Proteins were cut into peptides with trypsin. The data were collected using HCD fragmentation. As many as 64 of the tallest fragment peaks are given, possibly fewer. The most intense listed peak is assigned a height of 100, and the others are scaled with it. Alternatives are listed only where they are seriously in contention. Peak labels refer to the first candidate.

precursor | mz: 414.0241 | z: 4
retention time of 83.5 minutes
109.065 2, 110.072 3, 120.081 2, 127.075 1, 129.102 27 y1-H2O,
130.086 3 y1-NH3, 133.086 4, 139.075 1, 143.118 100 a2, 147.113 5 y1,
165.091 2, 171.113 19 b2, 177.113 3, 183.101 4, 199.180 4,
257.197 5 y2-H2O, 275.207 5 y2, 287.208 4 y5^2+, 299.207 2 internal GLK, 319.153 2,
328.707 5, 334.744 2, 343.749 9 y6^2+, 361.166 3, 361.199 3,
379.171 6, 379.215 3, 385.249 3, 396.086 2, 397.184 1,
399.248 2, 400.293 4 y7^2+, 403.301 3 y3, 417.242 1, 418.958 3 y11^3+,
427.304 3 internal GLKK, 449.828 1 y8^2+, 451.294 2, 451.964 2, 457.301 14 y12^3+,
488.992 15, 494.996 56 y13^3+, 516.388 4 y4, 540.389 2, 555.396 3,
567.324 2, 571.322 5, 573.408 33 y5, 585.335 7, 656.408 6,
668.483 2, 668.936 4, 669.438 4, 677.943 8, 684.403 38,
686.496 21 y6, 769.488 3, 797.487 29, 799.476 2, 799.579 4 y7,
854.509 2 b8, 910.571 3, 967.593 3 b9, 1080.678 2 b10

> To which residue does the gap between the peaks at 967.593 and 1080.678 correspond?
Observed difference: 113.085. Matching residue: leucine or isoleucine (L/I). Residue mass: 113.084.

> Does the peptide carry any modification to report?
No reportable modification.

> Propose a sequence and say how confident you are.
GLLDRLSVLLGLKKK (very high)